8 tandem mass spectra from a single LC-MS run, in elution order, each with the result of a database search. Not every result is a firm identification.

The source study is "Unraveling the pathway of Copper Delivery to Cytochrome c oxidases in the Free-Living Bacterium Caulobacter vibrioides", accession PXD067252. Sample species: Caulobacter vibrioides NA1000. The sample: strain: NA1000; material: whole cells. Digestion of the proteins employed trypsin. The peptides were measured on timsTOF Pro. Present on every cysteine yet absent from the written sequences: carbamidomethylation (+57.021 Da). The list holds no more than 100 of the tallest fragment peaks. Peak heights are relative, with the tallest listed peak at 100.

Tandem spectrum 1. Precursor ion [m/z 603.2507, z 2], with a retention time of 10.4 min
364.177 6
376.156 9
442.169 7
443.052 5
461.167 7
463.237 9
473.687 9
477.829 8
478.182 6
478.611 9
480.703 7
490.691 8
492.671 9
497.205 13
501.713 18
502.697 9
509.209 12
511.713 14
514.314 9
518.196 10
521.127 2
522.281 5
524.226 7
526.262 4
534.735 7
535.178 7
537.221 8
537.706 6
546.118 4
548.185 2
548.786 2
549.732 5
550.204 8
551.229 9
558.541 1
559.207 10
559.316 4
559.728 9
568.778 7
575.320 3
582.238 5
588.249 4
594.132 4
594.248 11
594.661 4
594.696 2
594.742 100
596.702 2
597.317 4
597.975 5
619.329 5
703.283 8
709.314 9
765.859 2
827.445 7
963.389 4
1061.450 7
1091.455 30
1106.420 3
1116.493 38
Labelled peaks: none made
Best hit: not identified

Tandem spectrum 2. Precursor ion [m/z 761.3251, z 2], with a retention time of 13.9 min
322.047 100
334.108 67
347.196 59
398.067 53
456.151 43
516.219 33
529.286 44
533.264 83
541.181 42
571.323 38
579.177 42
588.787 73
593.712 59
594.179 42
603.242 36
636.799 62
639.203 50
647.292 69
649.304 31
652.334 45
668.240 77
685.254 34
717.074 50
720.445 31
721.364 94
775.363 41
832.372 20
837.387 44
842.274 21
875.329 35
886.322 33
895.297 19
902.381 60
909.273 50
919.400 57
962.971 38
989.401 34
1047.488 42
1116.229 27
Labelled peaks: none made
Best hit: no confident match

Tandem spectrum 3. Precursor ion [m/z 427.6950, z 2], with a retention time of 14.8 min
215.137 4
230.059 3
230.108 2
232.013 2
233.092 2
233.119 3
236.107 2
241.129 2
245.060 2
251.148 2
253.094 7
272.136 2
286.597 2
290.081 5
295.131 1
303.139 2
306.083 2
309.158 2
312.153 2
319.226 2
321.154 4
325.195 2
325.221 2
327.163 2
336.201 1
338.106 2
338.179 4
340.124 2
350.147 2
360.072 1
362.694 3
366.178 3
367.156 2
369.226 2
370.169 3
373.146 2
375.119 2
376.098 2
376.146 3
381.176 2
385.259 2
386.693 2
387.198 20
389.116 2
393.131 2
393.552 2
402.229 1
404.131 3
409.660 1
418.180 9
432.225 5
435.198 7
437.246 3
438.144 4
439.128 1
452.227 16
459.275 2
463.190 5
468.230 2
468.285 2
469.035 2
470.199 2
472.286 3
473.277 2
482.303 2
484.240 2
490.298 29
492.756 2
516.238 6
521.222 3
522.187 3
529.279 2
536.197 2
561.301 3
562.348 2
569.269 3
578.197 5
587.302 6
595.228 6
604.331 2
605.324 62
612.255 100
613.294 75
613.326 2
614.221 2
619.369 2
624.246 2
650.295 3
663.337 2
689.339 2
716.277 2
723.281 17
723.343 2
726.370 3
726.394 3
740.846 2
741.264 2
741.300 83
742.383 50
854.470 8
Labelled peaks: none made
Best hit: no reliable match

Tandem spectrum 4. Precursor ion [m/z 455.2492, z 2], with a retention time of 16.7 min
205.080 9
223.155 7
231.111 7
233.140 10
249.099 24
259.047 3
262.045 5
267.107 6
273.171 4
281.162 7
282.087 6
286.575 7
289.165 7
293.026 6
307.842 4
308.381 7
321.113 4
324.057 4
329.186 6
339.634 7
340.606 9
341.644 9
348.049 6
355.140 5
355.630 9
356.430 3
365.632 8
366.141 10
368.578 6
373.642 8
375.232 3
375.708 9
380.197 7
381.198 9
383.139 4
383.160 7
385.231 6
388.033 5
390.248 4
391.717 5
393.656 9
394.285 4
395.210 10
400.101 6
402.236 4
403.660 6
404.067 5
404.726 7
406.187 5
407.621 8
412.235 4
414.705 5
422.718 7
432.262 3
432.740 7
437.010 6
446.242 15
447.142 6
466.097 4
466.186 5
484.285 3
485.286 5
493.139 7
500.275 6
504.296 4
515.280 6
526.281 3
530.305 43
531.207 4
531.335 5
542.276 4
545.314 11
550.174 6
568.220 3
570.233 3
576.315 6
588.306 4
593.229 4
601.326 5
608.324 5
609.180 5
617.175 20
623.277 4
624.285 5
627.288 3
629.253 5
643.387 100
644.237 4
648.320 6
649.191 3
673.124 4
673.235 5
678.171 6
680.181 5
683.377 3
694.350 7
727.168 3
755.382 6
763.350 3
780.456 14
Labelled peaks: none made
Best hit: unknown

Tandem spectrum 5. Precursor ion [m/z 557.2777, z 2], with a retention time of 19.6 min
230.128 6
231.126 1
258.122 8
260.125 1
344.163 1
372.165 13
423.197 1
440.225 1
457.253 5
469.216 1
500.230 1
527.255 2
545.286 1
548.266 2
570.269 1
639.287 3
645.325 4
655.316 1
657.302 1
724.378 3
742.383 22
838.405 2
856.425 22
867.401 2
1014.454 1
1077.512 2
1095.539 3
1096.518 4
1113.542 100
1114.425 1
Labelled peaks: none made
Best hit: not identified

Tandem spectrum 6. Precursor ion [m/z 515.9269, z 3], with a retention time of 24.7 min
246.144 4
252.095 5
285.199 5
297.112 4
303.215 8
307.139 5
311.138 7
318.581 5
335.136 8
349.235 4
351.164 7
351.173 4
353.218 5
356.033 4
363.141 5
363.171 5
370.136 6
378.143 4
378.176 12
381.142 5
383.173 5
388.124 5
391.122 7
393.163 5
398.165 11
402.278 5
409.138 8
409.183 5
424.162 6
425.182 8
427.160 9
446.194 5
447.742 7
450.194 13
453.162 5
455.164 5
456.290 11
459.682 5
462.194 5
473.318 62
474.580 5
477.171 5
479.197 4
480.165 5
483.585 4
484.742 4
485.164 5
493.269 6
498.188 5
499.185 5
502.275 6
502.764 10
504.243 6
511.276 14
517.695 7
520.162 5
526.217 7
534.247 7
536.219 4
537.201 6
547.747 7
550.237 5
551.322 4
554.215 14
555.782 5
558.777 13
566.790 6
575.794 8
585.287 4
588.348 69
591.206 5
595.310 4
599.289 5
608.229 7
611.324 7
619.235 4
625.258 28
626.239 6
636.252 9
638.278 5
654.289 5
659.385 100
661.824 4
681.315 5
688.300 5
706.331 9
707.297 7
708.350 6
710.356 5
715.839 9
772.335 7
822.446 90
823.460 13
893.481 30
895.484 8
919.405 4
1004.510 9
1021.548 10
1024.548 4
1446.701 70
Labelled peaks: none made
Best hit: no peptide assigned

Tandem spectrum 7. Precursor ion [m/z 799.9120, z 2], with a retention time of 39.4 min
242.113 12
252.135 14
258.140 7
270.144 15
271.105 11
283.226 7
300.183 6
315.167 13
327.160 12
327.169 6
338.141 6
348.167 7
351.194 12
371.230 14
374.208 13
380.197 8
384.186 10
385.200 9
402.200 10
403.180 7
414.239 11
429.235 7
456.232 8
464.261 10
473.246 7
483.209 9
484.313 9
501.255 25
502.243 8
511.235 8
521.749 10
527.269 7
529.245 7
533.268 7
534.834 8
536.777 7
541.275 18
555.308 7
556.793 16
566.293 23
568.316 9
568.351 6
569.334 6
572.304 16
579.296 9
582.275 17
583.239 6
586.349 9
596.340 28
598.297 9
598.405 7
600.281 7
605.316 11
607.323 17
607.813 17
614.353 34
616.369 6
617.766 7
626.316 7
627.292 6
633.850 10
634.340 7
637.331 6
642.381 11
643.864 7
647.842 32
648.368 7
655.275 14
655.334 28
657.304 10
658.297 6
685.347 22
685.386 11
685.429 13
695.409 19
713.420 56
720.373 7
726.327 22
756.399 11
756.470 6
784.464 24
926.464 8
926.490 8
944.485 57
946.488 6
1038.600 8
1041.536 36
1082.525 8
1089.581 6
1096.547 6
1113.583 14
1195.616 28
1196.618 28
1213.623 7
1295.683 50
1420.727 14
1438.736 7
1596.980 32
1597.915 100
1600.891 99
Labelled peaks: none made
Best hit: unidentified

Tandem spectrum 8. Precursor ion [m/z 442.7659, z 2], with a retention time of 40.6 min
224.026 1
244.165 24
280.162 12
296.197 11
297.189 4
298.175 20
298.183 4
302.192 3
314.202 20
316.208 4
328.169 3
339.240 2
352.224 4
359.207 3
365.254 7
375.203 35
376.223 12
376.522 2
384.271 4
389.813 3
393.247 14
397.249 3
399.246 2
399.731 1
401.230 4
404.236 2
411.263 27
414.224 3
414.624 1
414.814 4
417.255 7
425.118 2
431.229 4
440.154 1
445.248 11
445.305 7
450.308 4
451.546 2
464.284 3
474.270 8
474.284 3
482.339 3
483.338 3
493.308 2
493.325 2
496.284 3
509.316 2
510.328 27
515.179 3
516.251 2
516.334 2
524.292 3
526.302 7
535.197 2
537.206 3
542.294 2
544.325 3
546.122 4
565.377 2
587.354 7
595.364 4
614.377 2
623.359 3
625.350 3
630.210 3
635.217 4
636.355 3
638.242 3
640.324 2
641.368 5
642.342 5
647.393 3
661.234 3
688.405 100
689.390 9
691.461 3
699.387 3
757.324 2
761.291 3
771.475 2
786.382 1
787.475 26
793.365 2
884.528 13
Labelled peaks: none made
Best hit: unidentified